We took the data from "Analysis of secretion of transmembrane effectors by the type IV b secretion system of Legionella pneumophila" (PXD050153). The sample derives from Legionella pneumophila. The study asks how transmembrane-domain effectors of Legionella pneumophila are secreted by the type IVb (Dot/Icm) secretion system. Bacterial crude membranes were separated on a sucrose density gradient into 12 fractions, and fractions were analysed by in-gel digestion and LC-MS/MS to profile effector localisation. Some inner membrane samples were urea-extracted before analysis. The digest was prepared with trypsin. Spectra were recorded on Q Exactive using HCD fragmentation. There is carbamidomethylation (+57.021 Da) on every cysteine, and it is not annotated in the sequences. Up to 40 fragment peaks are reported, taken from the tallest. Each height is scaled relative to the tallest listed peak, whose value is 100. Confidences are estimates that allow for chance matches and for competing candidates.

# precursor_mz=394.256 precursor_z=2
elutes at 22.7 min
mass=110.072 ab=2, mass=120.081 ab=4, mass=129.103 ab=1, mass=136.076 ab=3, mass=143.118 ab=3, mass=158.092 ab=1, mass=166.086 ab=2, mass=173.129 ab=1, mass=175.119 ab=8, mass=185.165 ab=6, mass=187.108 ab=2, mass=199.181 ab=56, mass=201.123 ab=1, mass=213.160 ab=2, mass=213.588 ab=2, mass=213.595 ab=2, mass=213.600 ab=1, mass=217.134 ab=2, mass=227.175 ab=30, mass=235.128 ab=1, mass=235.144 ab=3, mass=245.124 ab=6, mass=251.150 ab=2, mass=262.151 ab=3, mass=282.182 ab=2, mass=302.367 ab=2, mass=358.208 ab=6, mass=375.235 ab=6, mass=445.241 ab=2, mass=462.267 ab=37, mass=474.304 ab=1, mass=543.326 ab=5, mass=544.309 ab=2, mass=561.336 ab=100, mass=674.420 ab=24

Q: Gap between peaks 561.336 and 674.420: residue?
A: The match is leucine or isoleucine (L/I): gap 113.084, residue mass 113.084.

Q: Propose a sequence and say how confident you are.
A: ILVSISR [99%]

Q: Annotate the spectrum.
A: 561.336 is y5, 199.181 is a2, 462.267 is y4, 227.175 is b2, 674.420 is y6, 175.119 is y1, 245.124 is y2-NH3, 375.235 is y3, 185.165 is int LV-CO, 358.208 is y3-NH3, 543.326 is y5-H2O, 262.151 is y2, 187.108 is int VS, 213.160 is int LV, 544.309 is y5-NH3, 445.241 is y4-NH3, 173.129 is int SI-CO, 158.092 is y1-NH3, 201.123 is int SI

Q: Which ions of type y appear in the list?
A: y1, y2, y3, y4, y5 and y6.

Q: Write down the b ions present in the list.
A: b2.